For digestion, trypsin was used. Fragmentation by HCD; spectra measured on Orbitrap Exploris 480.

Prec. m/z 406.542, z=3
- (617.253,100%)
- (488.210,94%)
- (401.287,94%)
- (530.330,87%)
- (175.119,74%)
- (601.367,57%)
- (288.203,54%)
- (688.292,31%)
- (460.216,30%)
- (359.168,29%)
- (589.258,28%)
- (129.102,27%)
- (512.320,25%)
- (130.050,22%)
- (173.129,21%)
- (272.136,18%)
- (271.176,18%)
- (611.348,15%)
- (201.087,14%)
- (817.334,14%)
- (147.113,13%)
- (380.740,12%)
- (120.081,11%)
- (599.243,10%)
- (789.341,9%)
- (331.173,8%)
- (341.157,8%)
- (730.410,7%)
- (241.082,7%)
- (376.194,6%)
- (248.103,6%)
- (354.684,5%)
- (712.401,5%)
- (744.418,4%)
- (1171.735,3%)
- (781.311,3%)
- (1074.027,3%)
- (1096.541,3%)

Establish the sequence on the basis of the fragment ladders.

Charge 3+ and m/z 406.542 put the neutral mass of the precursor at 1216.604 Da.

y series, C-terminal residue first, counted from water plus a proton (19.018):
y1 175.119: +156.101 = R
y2 288.203: +113.084 = L/I
y3 401.287: +113.084 = L/I
y4 530.330: +129.043 = E
y5 601.367: +71.037 = A
y6 730.410: +129.043 = E
Last y -> MH+ (whole peptide): 487.20 = a gap that this step does not resolve

With a proton (1.007) as the starting point, the b ladder from the N-terminus reads:
b2 272.136: +271.129 = a gap that fits D + R (order open)
b3 359.168: +87.032 = S
b4 488.210: +129.042 = E
b5 617.253: +129.043 = E
b6 688.292: +71.039 = A
b7 817.334: +129.042 = E
From: last b ion; to: whole peptide (MH+ - H2O); difference: 382.27 = a gap that this step does not resolve

These singly charged ions give only part of the sequence: <271.129>SEEAELLR. L is written for L/I.

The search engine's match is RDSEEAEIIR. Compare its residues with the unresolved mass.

- RD: calculated 271.128, observed 271.129
Peptide mass: 1216.605 Da (calculated).

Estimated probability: 99%
Interpreted peaks: 175.119 y1 | 201.087 int EA | 271.176 y2-NH3 | 272.136 b2 | 288.203 y2 | 331.173 a3 | 341.157 b3-H2O | 359.168 b3 | 401.287 y3 | 460.216 a4 | 488.210 b4 | 512.320 y4-H2O | 530.330 y4 | 589.258 a5 | 599.243 b5-H2O | 601.367 y5 | 617.253 b5 | 688.292 b6 | 712.401 y6-H2O | 730.410 y6 | 789.341 a7 | 817.334 b7